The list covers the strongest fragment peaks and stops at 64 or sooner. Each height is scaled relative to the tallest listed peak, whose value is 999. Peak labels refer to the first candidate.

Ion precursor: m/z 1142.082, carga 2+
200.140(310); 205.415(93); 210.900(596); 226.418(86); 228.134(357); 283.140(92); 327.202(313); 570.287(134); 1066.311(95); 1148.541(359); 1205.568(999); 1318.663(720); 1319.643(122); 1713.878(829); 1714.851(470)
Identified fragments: [(200.140, "a2"), (228.134, "b2"), (283.140, "internal PAN"), (327.202, "b3"), (570.287, "b5"), (1148.541, "y10"), (1205.568, "y11"), (1318.663, "y12"), (1713.878, "y16")]
Best hit: NLVNEPANILGPVEFAEEAEK
Certainty: good
Modifications: none
Chemical formula: C101H159N25O35
Calculated mass: 2282.1430 Da
Intensity explained: 74%
From protein: Probable cytosol aminopeptidase (pepA, Q57E51)
Organism: Brucella abortus
Observed mass: 2282.149 Da
Order not shown by the fragments: N1-L2, N4-E5, P6-I9, P12-K21

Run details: Species sampled: Brucella abortus. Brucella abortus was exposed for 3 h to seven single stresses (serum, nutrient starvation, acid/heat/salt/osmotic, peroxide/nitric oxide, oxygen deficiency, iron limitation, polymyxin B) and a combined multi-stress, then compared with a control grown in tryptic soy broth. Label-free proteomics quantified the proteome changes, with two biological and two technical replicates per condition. Conditions of this sample: strain: 104-M; material: cells. Peptides were generated by digestion with trypsin. Instrument: Q Exactive.